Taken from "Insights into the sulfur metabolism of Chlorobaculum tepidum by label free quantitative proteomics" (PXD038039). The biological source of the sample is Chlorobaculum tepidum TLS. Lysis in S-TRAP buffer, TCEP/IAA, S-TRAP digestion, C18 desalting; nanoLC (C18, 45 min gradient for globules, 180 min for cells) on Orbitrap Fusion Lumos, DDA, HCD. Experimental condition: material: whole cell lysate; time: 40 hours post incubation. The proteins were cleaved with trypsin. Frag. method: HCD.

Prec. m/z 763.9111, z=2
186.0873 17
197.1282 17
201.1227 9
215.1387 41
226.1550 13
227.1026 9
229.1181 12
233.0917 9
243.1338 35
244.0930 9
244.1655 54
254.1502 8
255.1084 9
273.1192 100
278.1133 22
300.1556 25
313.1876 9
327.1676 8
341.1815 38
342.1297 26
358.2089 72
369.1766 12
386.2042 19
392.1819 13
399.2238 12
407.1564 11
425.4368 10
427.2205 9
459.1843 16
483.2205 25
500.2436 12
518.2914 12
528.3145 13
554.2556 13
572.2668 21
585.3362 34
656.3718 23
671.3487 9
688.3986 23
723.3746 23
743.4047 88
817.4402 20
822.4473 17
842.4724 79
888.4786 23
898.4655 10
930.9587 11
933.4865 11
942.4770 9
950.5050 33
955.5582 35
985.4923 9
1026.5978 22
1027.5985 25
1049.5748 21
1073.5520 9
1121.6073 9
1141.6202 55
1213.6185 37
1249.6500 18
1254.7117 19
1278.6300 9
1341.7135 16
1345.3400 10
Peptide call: SGQIDALVSAGGINPK, very high
PTMs: none
Monoisotopic mass: 1525.8100 Da
Precursor error: -1.6 ppm
Matched intensity: 58%
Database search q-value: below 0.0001
Protein: Peptide ABC transporter, periplasmic peptide-binding protein, putative (CT1420, Q8KCJ8)
Location: 274-289
Neutral mass: 1525.808 Da
Assigned peaks:
186.0873 17 internal GQ
197.1282 17 none
201.1227 9 internal ID-CO
215.1387 41 none
226.1550 13 y2-H2O
227.1026 9 none
229.1181 12 internal ID
233.0917 9 none
243.1338 35 none
244.0930 9 none
244.1655 54 y2
254.1502 8 none
255.1084 9 b3-H2O
273.1192 100 b3
278.1133 22 none
300.1556 25 internal IDA
313.1876 9 none
327.1676 8 none
341.1815 38 y3-NH3
342.1297 26 none
358.2089 72 y3
369.1766 12 b4-NH3
386.2042 19 b4
392.1819 13 none
399.2238 12 internal DALV
407.1564 11 none
425.4368 10 none
427.2205 9 none
459.1843 16 none
483.2205 25 b5-H2O
500.2436 12 none
518.2914 12 none
528.3145 13 y5
554.2556 13 b6-H2O
572.2668 21 b6
585.3362 34 y6
656.3718 23 y7
671.3487 9 none
688.3986 23 none
723.3746 23 none
743.4047 88 y8
817.4402 20 none
822.4473 17 none
842.4724 79 y9
888.4786 23 none
898.4655 10 none
930.9587 11 none
933.4865 11 none
942.4770 9 none
950.5050 33 none
955.5582 35 y10
985.4923 9 none
1026.5978 22 y11
1027.5985 25 y11+i
1049.5748 21 none
1073.5520 9 none
1121.6073 9 none
1141.6202 55 y12
1213.6185 37 none
1249.6500 18 none
1254.7117 19 y13
1278.6300 9 none
1341.7135 16 none
1345.3400 10 none